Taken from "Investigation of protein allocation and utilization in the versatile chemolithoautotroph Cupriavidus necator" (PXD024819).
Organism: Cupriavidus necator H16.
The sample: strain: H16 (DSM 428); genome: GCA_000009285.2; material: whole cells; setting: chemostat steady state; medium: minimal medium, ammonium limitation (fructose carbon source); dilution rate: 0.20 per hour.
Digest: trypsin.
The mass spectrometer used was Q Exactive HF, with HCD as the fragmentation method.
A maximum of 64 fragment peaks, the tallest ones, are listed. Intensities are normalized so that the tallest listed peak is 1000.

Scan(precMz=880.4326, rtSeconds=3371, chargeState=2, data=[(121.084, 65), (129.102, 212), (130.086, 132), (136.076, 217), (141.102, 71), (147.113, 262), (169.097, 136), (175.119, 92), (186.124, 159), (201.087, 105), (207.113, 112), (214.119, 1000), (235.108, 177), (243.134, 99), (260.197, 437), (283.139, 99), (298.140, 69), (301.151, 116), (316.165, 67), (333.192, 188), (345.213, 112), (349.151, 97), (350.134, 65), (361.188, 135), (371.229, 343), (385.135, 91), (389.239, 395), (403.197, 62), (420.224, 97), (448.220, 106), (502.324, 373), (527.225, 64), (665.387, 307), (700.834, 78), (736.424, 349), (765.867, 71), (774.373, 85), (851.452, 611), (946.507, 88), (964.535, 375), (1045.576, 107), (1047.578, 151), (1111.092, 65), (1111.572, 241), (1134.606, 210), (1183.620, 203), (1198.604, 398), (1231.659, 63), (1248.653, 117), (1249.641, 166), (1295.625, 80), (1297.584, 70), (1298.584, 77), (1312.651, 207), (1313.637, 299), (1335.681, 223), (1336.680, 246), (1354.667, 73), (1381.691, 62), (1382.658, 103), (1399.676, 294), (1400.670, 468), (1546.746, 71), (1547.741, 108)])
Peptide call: GGVFSNSM[+15.9949]IDAYIELK
Confidence in the match: 0.99
Mods: oxidation on M8
Calculated monoisotopic mass: 1758.8498 Da
Error: +0.5 ppm
Cleavages seen: 13 of 15
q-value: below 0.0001
From protein: Glutamine synthetase (glnA1, Q0K990)
Residues: 434-449
Order not fixed by the main ion series: G1-V3
Fragment matches: b3 = 214.119, y7 = 851.452, y12 iso1 = 1400.670, y2 = 260.197, y10 = 1198.604, y3 = 389.239, y8 = 964.535, y4 = 502.324, y6 = 736.424, y3-H2O = 371.229, y5 = 665.387, y12 = 1399.676, y1 = 147.113, y12-CH4SO iso1 = 1336.680, y9 = 1111.572, y12-CH4SO = 1335.681, imm(Y) = 136.076, y1-H2O = 129.102, y10-CH4SO = 1134.606, y11 = 1312.651, a4 = 333.192, FS internal = 235.108, a3 = 186.124, y9-CH4SO = 1047.578, b4 = 361.188, y1-NH3 = 130.086, y11-CH4SO = 1248.653, FS-CO internal = 207.113, y13 iso1 = 1547.741, b5 = 448.220, y12-NH3 = 1382.658, IE internal = 243.134, a5 = 420.224, FSN internal = 349.151, y11-NH3 = 1295.625, y13 = 1546.746, DAY internal = 350.134